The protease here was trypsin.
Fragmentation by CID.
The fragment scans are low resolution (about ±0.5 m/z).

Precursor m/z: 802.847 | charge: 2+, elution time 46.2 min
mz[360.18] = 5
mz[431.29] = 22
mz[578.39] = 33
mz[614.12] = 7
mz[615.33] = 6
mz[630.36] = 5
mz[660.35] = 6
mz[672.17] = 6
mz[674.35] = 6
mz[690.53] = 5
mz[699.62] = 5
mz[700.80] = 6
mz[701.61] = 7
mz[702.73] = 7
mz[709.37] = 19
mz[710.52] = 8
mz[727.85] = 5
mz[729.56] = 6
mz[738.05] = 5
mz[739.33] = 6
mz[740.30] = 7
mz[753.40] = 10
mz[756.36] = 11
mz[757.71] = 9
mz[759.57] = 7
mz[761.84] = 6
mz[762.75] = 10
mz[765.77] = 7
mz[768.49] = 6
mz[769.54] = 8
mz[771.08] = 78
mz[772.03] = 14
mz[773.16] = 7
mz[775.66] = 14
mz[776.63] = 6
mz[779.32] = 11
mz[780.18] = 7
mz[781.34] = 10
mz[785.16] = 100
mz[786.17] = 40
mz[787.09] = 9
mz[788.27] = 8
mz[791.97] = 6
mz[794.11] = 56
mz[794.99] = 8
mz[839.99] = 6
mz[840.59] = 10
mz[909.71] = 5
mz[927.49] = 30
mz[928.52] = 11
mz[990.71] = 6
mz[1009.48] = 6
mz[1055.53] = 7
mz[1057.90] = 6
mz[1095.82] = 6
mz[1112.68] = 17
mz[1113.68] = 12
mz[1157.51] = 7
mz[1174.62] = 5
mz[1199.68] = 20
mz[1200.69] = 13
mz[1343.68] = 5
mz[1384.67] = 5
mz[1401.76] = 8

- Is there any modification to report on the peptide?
  Yes. To report: oxidation on M1.

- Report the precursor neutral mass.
  1603.679 Da. Working: subtract the proton mass 1.00728 from the m/z, then multiply by 2.

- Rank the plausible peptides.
  M(+15.99)GGGSSGQSMMFGGLGK
Est. probability: 0.99

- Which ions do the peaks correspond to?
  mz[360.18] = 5 [?]
mz[431.29] = 22 [y5]
mz[578.39] = 33 [y6]
mz[614.12] = 7 [?]
mz[615.33] = 6 [?]
mz[630.36] = 5 [?]
mz[660.35] = 6 [b8-H2O]
mz[672.17] = 6 [?]
mz[674.35] = 6 [?]
mz[690.53] = 5 [?]
mz[699.62] = 5 [?]
mz[700.80] = 6 [?]
mz[701.61] = 7 [?]
mz[702.73] = 7 [?]
mz[709.37] = 19 [y7]
mz[710.52] = 8 [y7+i]
mz[727.85] = 5 [?]
mz[729.56] = 6 [y16²⁺]
mz[738.05] = 5 [?]
mz[739.33] = 6 [?]
mz[740.30] = 7 [?]
mz[753.40] = 10 [?]
mz[756.36] = 11 [?]
mz[757.71] = 9 [?]
mz[759.57] = 7 [?]
mz[761.84] = 6 [?]
mz[762.75] = 10 [?]
mz[765.77] = 7 [?]
mz[768.49] = 6 [?]
mz[769.54] = 8 [?]
mz[771.08] = 78 [?]
mz[772.03] = 14 [?]
mz[773.16] = 7 [?]
mz[775.66] = 14 [?]
mz[776.63] = 6 [?]
mz[779.32] = 11 [?]
mz[780.18] = 7 [?]
mz[781.34] = 10 [?]
mz[785.16] = 100 [?]
mz[786.17] = 40 [?]
mz[787.09] = 9 [?]
mz[788.27] = 8 [?]
mz[791.97] = 6 [?]
mz[794.11] = 56 [p-H2O²⁺]
mz[794.99] = 8 [?]
mz[839.99] = 6 [?]
mz[840.59] = 10 [y8]
mz[909.71] = 5 [?]
mz[927.49] = 30 [y9]
mz[928.52] = 11 [y9+i]
mz[990.71] = 6 [?]
mz[1009.48] = 6 [b11-H2O]
mz[1055.53] = 7 [y10]
mz[1057.90] = 6 [?]
mz[1095.82] = 6 [?]
mz[1112.68] = 17 [y11]
mz[1113.68] = 12 [y11+i]
mz[1157.51] = 7 [b12-NH3]
mz[1174.62] = 5 [b12]
mz[1199.68] = 20 [y12]
mz[1200.69] = 13 [y12+i]
mz[1343.68] = 5 [y14]
mz[1384.67] = 5 [b15-NH3]
mz[1401.76] = 8 [b15]

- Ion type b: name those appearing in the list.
  b12 and b15.